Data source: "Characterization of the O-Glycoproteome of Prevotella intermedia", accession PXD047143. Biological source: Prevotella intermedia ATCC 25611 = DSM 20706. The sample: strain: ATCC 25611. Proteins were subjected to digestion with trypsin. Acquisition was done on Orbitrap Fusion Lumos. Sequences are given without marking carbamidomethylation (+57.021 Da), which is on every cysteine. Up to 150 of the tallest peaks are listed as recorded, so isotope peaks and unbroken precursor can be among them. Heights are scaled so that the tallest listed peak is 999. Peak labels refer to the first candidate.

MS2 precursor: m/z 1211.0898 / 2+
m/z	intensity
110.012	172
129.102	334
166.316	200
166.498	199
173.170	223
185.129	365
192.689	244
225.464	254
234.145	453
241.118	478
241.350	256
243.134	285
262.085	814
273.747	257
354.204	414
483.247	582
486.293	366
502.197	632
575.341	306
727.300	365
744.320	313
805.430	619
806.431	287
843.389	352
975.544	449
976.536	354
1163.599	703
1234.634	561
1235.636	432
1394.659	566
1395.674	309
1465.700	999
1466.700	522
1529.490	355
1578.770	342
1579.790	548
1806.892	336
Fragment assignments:
- 234.145: y2
- 575.341: y5
- 805.430: y7
- 975.544: y9
- 1163.599: y11
- 1234.634: y12
- 1394.659: y13
- 1465.700: y14
- 1578.770: y15
- 1806.892: y17
- 262.085: b2
- 502.197: b4
- 744.320: b6
- 843.389: b7
- 129.102: y1-H2O
- 727.300: b6-NH3
- 185.129: internal LA
- 241.118: internal PE[Methyl]
- 243.134: internal LE
- 354.204: internal PE[Methyl]L
- 483.247: internal PE[Methyl]LE
- 806.431: y7 M+1
- 1235.636: y12 M+1
- 1395.674: y13 M+1
- 1466.700: y14 M+1
Putative peptide: M[Oxidation]NPE[Methyl]LEVLACAGMGLTELDLSK - probable
Molecular formula: C102H173N25O36S3
Bonds covered: 13 of 21
Observed mass: 2420.165 Da
Residues whose order the peaks leave open: M1-N2, P3-E4, G12-M13, G14-L15, T16-E17, L18-L20, S21-K22